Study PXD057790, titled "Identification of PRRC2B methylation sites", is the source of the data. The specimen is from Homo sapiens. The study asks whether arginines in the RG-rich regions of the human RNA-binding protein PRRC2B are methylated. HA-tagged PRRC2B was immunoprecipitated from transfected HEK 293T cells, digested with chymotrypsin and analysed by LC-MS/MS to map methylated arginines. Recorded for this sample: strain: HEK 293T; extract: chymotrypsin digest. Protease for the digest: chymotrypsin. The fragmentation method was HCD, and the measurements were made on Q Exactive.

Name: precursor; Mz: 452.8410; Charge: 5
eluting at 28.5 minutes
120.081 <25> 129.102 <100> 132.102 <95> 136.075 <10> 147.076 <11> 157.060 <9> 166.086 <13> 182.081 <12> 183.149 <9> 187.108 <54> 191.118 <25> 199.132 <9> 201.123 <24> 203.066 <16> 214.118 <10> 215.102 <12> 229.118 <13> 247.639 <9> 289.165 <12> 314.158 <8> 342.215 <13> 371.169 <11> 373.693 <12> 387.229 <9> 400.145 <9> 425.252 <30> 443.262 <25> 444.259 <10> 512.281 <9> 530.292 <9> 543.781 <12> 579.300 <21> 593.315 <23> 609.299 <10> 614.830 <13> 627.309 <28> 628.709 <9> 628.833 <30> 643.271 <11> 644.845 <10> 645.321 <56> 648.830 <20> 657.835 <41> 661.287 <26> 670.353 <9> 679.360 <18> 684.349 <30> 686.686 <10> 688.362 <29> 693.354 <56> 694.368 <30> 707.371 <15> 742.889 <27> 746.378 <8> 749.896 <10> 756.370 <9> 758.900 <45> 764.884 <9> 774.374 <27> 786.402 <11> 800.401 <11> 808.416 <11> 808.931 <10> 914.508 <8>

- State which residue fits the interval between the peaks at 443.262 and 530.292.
  The gap equals 87.030 and corresponds to serine (S), which has a residue mass of 87.032.

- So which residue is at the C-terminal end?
  L/I, leucine or isoleucine.

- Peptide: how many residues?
  The peptide is 21 residues long.

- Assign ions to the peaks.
  y1 at 132.102; int(VGG) at 214.118; b7-H2O++ at 314.158; b4 at 342.215; b5-H2O at 425.252; b5 at 443.262; b6-H2O at 512.281; b6 at 530.292; b7-H2O at 627.309; y11++ at 644.845; b7 at 645.321; b19+++ at 686.686; y13-H2O++ at 749.896; y13++ at 758.900

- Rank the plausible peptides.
  KVGGTSDVEVNEKKDRVTDAL (99%)

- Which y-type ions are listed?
  y1, y11 and y13.

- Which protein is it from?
  60 kDa heat shock protein, mitochondrial (HSPD1, P10809), residues 405 to 425.

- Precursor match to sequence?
  The theoretical m/z is 452.8414, which gives an error of -0.9 ppm.

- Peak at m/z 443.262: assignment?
  The peak at m/z 443.262 is assigned to b5, which represents the first 5 residues (KVGGT), charge 1+.